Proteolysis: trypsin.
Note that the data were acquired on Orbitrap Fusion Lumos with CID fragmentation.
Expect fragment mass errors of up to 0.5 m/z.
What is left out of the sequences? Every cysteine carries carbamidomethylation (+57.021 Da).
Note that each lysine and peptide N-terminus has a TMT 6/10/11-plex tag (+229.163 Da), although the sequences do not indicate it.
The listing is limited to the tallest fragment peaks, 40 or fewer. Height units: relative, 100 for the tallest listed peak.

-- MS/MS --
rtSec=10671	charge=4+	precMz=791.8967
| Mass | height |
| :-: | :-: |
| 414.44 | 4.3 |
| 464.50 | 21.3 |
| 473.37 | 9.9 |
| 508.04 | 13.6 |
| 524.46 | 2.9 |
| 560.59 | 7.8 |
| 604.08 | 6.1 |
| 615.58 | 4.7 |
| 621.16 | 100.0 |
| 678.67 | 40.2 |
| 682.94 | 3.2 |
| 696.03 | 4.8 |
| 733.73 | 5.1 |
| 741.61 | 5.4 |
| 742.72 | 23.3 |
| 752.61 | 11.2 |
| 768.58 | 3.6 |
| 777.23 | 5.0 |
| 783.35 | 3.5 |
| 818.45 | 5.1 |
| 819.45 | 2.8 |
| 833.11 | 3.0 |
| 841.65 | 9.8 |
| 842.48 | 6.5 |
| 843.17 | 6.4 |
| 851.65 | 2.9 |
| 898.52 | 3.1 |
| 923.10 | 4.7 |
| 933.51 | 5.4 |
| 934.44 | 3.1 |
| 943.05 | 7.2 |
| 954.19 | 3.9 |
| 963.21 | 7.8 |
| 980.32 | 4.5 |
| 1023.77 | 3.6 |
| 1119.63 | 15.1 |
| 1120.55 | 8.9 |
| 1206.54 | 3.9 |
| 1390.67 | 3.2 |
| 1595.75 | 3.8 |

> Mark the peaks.
473.37 [y2 +PK], 464.50 [y4(2+) +PK], 508.04 [y5(2+) +S], 621.16 [y7(2+) +PE], 678.67 [y8(2+) +D], 742.72 [y9(2+) +Q], 524.46 [y10(3+) +S], 615.58 [y12(3+) +CL], 980.32 [y13(2+) +D], 1023.77 [y14(2+) +S], 682.94 [y14(3+)], 783.35 [y16(3+) +DW], 818.45 [b4], 933.51 [b5 +D], 1206.54 [b7 +WS], 841.65 [b11(2+)], 963.21 [b13(2+) +QD], 954.19 [b13-H2O(2+)], 1119.63 [b6 or b16(2+)], 819.45 [b4 M+1], 934.44 [b5 M+1]

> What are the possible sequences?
{"WSWEDWSDCLSQDPESPKPK": 0.99}

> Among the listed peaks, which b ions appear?
b4, b5, b7, b11 and b13.